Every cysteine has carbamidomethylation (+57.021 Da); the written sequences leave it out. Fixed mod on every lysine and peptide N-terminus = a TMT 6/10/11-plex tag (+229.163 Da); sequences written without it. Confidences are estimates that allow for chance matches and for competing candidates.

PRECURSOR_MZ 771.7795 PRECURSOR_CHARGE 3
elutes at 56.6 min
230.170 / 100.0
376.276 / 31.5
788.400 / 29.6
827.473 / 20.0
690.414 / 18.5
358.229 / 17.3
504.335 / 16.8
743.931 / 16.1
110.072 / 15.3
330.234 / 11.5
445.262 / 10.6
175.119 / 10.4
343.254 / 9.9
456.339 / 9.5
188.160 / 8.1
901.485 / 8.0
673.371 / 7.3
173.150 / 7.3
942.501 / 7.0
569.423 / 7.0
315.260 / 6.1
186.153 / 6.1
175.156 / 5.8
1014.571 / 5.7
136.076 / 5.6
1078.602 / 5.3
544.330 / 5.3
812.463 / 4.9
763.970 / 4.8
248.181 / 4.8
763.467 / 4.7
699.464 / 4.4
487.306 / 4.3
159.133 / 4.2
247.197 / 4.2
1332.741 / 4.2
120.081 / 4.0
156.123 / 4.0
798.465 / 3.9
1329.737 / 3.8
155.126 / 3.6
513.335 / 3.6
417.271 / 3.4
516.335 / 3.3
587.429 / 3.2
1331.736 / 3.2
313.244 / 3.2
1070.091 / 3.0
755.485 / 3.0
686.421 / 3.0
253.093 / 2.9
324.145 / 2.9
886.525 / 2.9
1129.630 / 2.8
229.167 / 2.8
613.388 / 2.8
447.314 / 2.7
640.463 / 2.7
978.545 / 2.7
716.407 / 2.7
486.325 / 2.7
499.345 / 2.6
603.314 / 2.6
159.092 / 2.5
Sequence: QSVEDILKDHWQK
Chance of being right: 99%
Modifications: only the fixed ones
Precursor mass error: +3.0 ppm
Matched intensity: 69%
Bonds covered: 12 of 12
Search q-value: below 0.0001
Species: Mus musculus
Residues whose order the peaks leave open: none
Ions assigned:
| m/z | ion |
|---|---|
| 376.276 | y1 |
| 504.335 | y2 |
| 690.414 | y3 |
| 827.473 | y4 |
| 942.501 | y5 |
| 763.467 | y8^2 |
| 978.545 | y12^2 |
| 358.229 | b1 |
| 445.262 | b2 |
| 544.330 | b3 |
| 673.371 | b4 |
| 788.400 | b5 |
| 901.485 | b6 |
| 1014.571 | b7 |
| 686.421 | b8^2 |
| 743.931 | b9^2 |
| 812.463 | b10^2 |
| 486.325 | y2-18 |
| 487.306 | y2-17 |
| 330.234 | a1 |
| 417.271 | a2 |
| 516.335 | a3 |
| 253.093 | internal DH |
| 324.145 | internal HW |
| 699.464 | internal DILK |
| 110.072 | immonium H |
| 159.092 | immonium W |
| 230.170 | intact tag |
| 763.970 | y8^2 M+1 |

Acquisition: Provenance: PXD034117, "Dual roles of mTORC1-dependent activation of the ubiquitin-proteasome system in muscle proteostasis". Sample organism: Mus musculus. Recorded for this sample: material: skeletal muscle. Proteins were cut into peptides with trypsin. Spectrometer: Q Exactive HF.